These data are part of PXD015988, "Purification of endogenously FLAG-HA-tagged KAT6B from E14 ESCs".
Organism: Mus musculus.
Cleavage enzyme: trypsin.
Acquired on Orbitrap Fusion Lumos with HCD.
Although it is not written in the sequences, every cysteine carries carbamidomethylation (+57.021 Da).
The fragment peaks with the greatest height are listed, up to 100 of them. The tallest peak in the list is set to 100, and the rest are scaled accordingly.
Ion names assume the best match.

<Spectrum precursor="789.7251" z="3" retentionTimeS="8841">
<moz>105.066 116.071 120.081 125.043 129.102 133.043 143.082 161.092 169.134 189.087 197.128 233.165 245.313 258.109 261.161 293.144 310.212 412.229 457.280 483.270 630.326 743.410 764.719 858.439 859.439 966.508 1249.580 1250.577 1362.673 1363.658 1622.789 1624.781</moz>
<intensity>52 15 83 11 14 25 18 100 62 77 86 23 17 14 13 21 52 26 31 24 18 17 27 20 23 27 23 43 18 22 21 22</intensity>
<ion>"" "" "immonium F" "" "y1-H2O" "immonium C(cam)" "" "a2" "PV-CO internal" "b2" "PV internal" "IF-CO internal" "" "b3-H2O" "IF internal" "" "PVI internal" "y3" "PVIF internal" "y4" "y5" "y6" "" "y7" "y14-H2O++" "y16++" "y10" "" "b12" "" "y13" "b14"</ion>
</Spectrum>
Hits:
  TSSCPVIFILDEFDIFAHQK | 0.99
Elemental formula: C109H163N25O32S; Calculated monoisotopic mass: 2366.1617 Da; Cleavages seen: 10 of 19; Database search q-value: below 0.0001; Precursor neutral mass: 2366.153 Da